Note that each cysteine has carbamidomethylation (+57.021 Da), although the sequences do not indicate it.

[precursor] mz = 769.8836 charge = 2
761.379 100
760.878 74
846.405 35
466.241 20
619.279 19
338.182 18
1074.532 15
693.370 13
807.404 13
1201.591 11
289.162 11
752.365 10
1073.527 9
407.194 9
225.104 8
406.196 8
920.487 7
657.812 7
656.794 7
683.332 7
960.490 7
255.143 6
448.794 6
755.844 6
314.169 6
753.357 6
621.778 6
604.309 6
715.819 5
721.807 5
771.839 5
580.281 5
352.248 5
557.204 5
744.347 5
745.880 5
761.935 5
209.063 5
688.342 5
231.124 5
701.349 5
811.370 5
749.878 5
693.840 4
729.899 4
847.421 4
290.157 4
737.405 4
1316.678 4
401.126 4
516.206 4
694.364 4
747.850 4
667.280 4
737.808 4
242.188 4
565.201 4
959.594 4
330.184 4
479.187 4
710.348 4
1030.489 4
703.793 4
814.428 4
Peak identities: 289.162 y(2), 619.279 y(5), 846.405 y(7), 1073.527 y(9), 1201.591 y(10), 701.349 y(12)(2+), 338.182 b(3), 466.241 b(4), 580.281 b(5), 693.370 b(6), 807.404 b(7), 920.487 b(8), 760.878 precursor-18(2+), 761.379 precursor-17(2+)
Best candidate: HSIQNLNISNENR - 99%
Modified residues: none
Monoisotopic mass: 1537.7597 Da
Precursor mass error: -4.6 ppm
Matched intensity: 56%
Observed mass: 1537.753 Da

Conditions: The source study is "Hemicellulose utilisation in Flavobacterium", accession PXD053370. The biological source of the sample is Flavobacterium sp. F52. Recorded for this sample: strain: DSM2064 (UW101); material: whole cells; medium: minimal A medium with xyloglucan. Digestion was done with trypsin. Instrument | Orbitrap Fusion.